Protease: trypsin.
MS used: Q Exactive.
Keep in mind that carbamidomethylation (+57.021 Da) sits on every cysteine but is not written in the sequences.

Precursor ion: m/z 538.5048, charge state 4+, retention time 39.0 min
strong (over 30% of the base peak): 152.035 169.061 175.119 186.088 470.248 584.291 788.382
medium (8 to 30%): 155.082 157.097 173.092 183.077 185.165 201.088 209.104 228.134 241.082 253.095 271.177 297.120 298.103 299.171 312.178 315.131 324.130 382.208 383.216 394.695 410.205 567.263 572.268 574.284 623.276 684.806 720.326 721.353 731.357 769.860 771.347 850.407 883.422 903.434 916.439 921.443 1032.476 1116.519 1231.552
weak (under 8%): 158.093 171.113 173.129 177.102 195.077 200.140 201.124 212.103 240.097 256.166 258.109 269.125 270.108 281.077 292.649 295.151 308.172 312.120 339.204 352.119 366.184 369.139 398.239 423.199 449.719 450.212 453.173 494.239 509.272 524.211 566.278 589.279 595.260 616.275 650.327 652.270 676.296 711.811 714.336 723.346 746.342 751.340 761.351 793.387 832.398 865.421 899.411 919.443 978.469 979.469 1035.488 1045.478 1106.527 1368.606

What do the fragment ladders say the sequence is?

Converting the precursor at m/z 538.5048 (4+) to neutral mass gives 2149.990 Da.

y series, reading in from the C-terminus, initial value water plus a proton (19.018):
y1 175.119: +156.101 = R
y2 312.178: +137.059 = H
y3 383.216: +71.038 = A
y4 470.248: +87.032 = S
y5 584.291: +114.043 = N
y6 731.357: +147.066 = F
y7 788.382: +57.025 = G
y8 916.439: +128.057 = Q
y9 1045.478: +129.039 = E
y10 1116.519: +71.041 = A
y11 1231.552: +115.033 = D
y12 1368.606: +137.054 = H
Remainder from the last y ion to MH+: 782.39 = an unresolved gap

The b-ion series, read from the N-terminus, with a start of 1.007 (one proton):
b2 186.088: +185.081 = tentatively A + N, or G + Q, order unknown
b3 315.131: +129.043 = E
b? 1035.488: +720.357 = an unresolved gap
b? 1106.527: +71.039 = A

Joining the ladders at b 315.131 and y 1368.606: 468.27 = an unresolved gap

The steps fix {185.081}E{468.27}HDAEQGFNSAHR, where a mass stands for residues that they leave open.

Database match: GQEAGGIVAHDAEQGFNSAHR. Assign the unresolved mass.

GQ accounts for the 185.081 gap (calc. 185.080).
AGGIVA accounts for the 468.27 gap (calc. 468.270).
The peptide's calculated mass is 2149.989 Da.

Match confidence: high
Fragment matches:
mz,ion
186.088,b2
169.061,b2-NH3
584.291,y5
788.382,y7
470.248,y4
175.119,y1
173.092,internal-EA-CO
684.806,y12++
383.216,y3
769.860,y14++
315.131,b3
731.357,y6
720.326,y13++
916.439,y8
312.178,y2
298.103,b3-NH3
183.077,internal-EA-H2O
297.120,b3-H2O
209.104,internal-AH
883.422,y17++
201.088,internal-EA
1116.519,y10
228.134,internal-GGI
1231.552,y11
567.263,y5-NH3
324.130,internal-AHD
394.695,y7++
253.095,internal-HD
299.171,internal-AGGI
903.434,b10-NH3
240.097,internal-QE-H2O
450.212,y8-NH3++
158.093,a2
292.649,y5++
369.139,b4-NH3
761.351,y14-NH3++
899.411,y8-NH3
423.199,internal-VAHD
366.184,y6++
711.811,y13-NH3++
308.172,internal-VAH
676.296,y12-NH3++
1035.488,b11
1368.606,y12
1045.478,y9
258.109,internal-QE
453.173,internal-HDAE
449.719,y8-H2O++
1106.527,b12
295.151,y2-NH3
714.336,y6-NH3
589.279,y17+++
171.113,internal-GI
616.275,y11++
566.278,y5-H2O